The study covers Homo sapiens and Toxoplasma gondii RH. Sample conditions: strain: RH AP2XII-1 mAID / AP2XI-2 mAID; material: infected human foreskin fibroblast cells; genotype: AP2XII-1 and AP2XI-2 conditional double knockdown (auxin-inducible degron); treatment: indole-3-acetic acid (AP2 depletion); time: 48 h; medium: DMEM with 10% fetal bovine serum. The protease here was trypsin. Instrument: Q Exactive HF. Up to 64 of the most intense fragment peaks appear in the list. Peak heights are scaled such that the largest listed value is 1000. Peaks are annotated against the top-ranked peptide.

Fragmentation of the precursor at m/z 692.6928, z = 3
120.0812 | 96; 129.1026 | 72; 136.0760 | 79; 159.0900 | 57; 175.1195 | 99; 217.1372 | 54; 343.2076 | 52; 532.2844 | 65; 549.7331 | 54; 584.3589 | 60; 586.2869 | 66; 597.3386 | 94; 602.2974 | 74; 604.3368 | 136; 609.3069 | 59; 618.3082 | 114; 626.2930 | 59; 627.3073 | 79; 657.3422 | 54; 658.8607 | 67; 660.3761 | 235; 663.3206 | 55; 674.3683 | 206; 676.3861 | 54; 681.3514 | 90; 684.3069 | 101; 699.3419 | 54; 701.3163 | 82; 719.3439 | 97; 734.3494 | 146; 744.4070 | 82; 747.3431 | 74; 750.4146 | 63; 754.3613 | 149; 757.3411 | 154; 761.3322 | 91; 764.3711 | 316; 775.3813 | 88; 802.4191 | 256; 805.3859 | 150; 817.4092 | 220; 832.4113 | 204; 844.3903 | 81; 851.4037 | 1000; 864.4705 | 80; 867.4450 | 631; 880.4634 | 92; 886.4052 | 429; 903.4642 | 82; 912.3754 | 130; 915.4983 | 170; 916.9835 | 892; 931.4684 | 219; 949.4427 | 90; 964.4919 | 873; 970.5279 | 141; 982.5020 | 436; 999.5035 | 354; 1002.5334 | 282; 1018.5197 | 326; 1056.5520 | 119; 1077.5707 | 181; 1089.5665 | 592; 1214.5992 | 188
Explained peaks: {"175.1195": "y1 +R", "604.3368": "y6", "764.3711": "y7 +C[+57.0215]", "851.4037": "y8 +S", "964.4919": "y9 +L", "1077.5707": "y10 +L", "886.4052": "b9", "999.5035": "b10 +L", "747.3431": "y7-NH3", "750.4146": "y15-H2O++"}
Match: IADC[+57.0215]VAGAQLLLSC[+57.0215]SGSVVR (prob. 0.90)
Modifications: carbamidomethylation on C4 and carbamidomethylation on C14; Formula: C86H150N26O29S2; Matched intensity: 30%; Backbone bonds with an ion: 7 of 19; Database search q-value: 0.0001; Organism: Toxoplasma gondii; Residues whose order the peaks leave open: I1-Q9, S15-V19